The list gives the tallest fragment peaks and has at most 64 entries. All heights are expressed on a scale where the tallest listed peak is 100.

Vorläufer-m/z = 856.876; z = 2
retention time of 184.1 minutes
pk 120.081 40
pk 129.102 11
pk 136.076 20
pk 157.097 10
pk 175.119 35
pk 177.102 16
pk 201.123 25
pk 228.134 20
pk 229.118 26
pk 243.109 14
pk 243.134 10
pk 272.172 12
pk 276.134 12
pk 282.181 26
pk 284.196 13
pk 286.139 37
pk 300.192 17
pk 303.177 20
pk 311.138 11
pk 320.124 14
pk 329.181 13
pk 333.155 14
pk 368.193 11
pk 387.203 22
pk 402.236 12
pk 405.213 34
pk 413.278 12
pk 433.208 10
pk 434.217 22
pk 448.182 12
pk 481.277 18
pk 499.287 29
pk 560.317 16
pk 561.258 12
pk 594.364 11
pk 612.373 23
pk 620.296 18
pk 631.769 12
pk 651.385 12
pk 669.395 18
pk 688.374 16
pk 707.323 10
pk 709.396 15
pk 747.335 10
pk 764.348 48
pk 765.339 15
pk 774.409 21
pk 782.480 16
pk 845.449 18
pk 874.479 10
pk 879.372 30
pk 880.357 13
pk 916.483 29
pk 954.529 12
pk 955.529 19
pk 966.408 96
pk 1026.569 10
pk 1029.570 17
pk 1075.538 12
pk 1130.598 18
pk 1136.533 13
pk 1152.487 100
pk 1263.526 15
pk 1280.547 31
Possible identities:
1) LDGFQWSDGSWMQR | confident, 99%
PTMs: none
Formula: C76H105N21O23S
Matched intensity: 50%
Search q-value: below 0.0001
Precursor neutral mass: 1711.737 Da
Identified fragments: imm(F) 120.081 | y1 175.119 | a2 201.123 | b2 229.118 | internal FQ 276.134 | b3 286.139 | y2 303.177 | internal DGF 320.124 | internal GFQ 333.155 | a4 405.213 | b4 433.208 | y3 434.217 | internal DGFQ 448.182 | y4 620.296 | y10-H2O++ 631.769 | y5 707.323 | y6 764.348 | y7 879.372 | y8 966.408 | y9 1152.487 | y10-NH3 1263.526 | y10 1280.547

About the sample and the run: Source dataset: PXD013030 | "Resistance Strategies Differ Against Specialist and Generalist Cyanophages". Sample conditions: organism: Synechococcus; treatment: cyanophage infection. The proteins had been digested by trypsin. Instrument = Q Exactive; fragmentation = HCD.